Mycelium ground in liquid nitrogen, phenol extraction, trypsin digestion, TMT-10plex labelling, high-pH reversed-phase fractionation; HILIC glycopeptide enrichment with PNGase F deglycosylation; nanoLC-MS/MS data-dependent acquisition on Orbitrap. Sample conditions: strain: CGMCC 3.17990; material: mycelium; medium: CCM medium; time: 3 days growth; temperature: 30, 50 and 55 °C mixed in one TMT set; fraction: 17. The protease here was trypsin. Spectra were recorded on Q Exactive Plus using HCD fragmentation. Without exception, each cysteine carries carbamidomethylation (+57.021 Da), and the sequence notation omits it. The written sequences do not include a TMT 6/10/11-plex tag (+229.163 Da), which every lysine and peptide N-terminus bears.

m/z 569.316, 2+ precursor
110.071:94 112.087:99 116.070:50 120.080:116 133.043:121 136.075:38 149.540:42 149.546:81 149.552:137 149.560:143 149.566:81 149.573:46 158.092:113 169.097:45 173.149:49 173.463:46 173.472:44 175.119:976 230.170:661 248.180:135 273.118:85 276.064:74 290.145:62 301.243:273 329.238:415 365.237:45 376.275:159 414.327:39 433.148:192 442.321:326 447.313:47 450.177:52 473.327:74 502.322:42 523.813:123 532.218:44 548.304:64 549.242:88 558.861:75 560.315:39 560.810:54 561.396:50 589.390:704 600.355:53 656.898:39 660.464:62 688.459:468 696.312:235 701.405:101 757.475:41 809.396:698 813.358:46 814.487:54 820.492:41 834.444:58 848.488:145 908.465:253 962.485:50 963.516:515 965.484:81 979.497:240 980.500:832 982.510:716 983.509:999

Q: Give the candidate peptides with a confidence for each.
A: VLFVCDR (prob. 0.99)

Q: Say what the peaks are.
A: 175.119: y1; 589.390: b3; 809.396: y6; 230.170: whole tag; 963.516: b6; 688.459: b4; 329.238: b1; 442.321: b2; 301.243: a1; 696.312: y5; 433.148: y3-NH3; 848.488: b5; 133.043: immonium C(cam); 120.080: immonium F; 158.092: y1-NH3; 112.087: immonium R-NH3; 549.242: y4; 273.118: y2-NH3; 276.064: internal CD; 290.145: y2; 660.464: a4; 450.177: y3; 561.396: a3; 532.218: y4-NH3; 820.492: a5; 560.315: parent-H2O^2+; 414.327: a2

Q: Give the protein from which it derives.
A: FAR1 domain-containing protein (CTHT_0038960, G0S3U9, Chaetomium thermophilum), residues 569 to 575.

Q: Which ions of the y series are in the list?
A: y1, y2, y3, y4, y5 and y6.

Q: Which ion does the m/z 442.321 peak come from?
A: mz=442.321; ion=b2; description=the first 2 residues (VL), charge 1+

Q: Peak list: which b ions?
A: b1, b2, b3, b4, b5 and b6.